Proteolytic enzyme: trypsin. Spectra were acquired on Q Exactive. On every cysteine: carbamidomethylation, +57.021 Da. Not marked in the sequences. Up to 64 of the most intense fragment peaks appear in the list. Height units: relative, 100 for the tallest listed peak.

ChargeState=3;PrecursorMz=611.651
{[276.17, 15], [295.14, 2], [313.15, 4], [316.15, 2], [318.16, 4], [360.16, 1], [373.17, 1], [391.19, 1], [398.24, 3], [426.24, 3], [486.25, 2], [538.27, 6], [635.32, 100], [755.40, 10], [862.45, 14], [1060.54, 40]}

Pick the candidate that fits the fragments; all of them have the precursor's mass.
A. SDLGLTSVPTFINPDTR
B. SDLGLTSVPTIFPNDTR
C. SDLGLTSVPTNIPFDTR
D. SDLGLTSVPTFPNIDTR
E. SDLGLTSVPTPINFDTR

SDLGLTSVPTNIPFDTR, labeled C. The matched b and y ions number 7 for A, 7 for B, 10 for C, 7 for D and 8 for E.

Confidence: 99%
Ion assignments: 276.17: y2, 391.19: y3, 538.27: y4, 635.32: y5, 318.16: y5(2+), 862.45: y7, 1060.54: y9, 316.15: b3, 373.17: b4, 486.25: b5, 755.40: b8-H2O, 295.14: PTN-H2O internal, 313.15: PTN internal, 360.16: PFD internal, 426.24: PTNI internal